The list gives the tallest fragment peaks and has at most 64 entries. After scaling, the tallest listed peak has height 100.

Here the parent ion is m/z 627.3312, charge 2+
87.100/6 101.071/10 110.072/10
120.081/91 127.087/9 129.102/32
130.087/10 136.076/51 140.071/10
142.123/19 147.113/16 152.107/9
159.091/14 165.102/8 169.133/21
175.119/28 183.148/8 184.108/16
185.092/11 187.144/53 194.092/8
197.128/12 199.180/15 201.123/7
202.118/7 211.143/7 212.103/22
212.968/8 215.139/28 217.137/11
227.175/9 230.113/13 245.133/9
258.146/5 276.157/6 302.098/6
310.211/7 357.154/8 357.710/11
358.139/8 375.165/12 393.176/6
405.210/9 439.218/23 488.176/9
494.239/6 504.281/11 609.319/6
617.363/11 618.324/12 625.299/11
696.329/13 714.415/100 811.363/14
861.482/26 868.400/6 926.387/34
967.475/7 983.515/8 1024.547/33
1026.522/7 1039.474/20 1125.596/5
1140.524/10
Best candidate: QTYFPLVTER
Certainty: very high
PTMs: none; Monoisotopic mass: 1252.6452 Da; Precursor error: +2.1 ppm; Bond coverage: 8 of 9; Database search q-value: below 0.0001; Source protein: Autophagy protein 5 (DPMN_044752, A0A9D4D4Z3); Residues: 43-52; Stretches of unproven order: T8-E9
Peak identities: y1 = 175.119 | y3 = 405.210 | y4 = 504.281 | y5 = 617.363 | y6 = 714.415 | y6 2+ = 357.710 | y7 = 861.482 | y8 = 1024.547 | y9 = 1125.596 | b2 = 230.113 | b3 = 393.176 | b2-H2O = 212.103 | b3-H2O = 375.165 | a1 = 101.071 | a2 = 202.118 | precursor-H2O 2+ = 618.324 | internal PL-CO = 183.148 | internal VT = 201.123 | internal PL = 211.143 | internal PLV = 310.211 | imm F = 120.081 | imm Y = 136.076
Probable co-eluting peptide: LTIDDAWYEK [z=2] - y1 = 147.113 | b2 = 215.139 | y2 = 276.157 | y3 = 439.218 | y4 = 625.299 | y6 = 811.363 | y7 = 926.387 | y8 = 1039.474 | y9 = 1140.524

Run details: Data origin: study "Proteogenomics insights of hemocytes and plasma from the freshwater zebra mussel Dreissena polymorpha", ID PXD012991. The sample originates from Dreissena polymorpha. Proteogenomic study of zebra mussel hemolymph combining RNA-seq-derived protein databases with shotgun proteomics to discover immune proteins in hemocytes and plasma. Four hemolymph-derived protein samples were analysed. Protease used: trypsin. What were the spectra measured on? Q Exactive.